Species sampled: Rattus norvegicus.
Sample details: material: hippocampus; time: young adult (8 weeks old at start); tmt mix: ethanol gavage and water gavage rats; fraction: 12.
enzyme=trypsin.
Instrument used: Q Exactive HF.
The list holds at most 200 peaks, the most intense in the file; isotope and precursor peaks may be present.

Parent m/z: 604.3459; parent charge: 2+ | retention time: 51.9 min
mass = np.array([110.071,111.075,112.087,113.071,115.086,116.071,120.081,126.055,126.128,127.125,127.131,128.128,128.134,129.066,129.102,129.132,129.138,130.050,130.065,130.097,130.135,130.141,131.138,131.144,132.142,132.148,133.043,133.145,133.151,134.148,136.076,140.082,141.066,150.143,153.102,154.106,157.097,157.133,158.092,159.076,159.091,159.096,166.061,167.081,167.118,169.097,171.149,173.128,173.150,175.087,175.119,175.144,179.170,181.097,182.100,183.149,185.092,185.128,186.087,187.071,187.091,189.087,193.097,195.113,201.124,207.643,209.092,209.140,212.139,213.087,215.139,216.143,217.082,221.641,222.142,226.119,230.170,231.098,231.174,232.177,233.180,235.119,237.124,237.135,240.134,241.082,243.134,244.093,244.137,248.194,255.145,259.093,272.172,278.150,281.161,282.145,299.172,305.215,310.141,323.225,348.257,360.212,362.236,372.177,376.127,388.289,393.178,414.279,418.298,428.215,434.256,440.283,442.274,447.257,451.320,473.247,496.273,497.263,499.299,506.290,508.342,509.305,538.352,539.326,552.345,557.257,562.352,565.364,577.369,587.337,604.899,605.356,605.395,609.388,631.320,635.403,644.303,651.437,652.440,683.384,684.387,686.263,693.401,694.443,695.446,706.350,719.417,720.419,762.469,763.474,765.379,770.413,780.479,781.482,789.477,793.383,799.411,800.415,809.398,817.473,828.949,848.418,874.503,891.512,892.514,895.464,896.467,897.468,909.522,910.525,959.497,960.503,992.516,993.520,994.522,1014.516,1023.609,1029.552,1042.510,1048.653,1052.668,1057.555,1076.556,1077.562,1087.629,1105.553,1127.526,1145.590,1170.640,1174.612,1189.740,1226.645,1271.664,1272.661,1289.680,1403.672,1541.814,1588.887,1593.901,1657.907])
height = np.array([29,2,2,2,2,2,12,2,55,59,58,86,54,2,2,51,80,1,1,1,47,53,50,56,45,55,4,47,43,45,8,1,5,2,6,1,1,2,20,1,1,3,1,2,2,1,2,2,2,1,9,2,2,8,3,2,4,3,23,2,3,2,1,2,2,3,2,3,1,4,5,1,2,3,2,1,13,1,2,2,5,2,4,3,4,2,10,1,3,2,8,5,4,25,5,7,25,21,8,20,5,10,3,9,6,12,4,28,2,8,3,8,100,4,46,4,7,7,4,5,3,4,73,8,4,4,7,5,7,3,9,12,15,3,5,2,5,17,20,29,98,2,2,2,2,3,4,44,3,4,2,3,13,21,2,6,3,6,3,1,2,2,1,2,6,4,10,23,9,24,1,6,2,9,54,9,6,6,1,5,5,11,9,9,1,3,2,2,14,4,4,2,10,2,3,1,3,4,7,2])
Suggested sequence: NALEELSK[TMTpro]
Match confidence: 99%
Molecular formula: C46[13C]7H91N11[15N]2O18; Monoisotopic mass: 1206.6781 Da; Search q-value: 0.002; From protein: 1-phosphatidylinositol 3-phosphate 5-kinase (Pikfyve, A0A8I5YBG1); Precursor neutral mass: 1206.677 Da; Residues whose order the peaks leave open: N1-A2
Ions assigned: 126.128 [reporter ion], 127.125 [reporter ion], 127.131 [reporter ion], 128.128 [reporter ion], 128.134 [reporter ion], 129.132 [reporter ion], 129.138 [reporter ion], 130.135 [reporter ion], 130.141 [reporter ion], 131.138 [reporter ion], 131.144 [reporter ion], 132.142 [reporter ion], 132.148 [reporter ion], 133.145 [reporter ion], 133.151 [reporter ion], 134.148 [reporter ion], 158.092 [a2], 159.096 [a2 isotope], 186.087 [b2], 187.091 [b2 isotope], 281.161 [b3-H2O], 282.145 [b3-NH3], 299.172 [b3], 305.215 [tag ion], 372.177 [int(LEE)], 428.215 [b4], 451.320 [y1], 538.352 [y2], 557.257 [b5], 651.437 [y3], 762.469 [y4-H2O], 780.479 [y4], 891.512 [y5-H2O], 909.522 [y5]